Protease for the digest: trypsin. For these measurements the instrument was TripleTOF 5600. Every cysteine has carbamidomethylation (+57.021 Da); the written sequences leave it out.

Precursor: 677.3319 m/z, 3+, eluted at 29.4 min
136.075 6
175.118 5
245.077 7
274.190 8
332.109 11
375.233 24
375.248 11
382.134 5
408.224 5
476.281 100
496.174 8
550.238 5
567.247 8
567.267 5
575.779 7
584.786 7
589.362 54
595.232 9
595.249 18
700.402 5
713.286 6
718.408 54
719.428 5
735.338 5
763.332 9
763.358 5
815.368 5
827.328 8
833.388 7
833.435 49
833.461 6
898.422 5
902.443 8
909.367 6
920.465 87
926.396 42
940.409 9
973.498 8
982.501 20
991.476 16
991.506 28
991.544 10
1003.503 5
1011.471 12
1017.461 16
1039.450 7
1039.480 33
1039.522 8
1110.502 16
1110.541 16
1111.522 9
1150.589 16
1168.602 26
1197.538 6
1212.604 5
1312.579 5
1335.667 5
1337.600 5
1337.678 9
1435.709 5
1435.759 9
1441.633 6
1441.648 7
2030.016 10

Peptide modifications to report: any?
None.

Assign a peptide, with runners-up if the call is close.
#1 VNDEHPAYLASDEITTVR (0.99)

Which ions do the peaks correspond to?
imm(Y) (136.08), y1 (175.12), DE internal (245.08), y2 (274.19), SDE internal (332.11), y3 (375.23), DEH internal (382.13), y4 (476.28), NDEH internal (496.17), a5 (567.25), y5 (589.36), b5 (595.25), y6-H2O (700.40), y6 (718.41), a7 (735.34), b7 (763.33), y7 (833.44), y8-H2O (902.44), b8-NH3 (909.37), y8 (920.47), b8 (926.40), y9-H2O (973.50), y9 (991.51), b9 (1039.48), b10 (1110.50), b11 (1197.54), b12 (1312.58), y13 (1435.76), b13 (1441.63)

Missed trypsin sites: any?
No missed cleavages.

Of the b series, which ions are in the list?
b5, b7, b8, b9, b10, b11, b12 and b13.

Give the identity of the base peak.
The ion at m/z 476.281 is y4, corresponding to the last 4 residues (TTVR), charge 1+.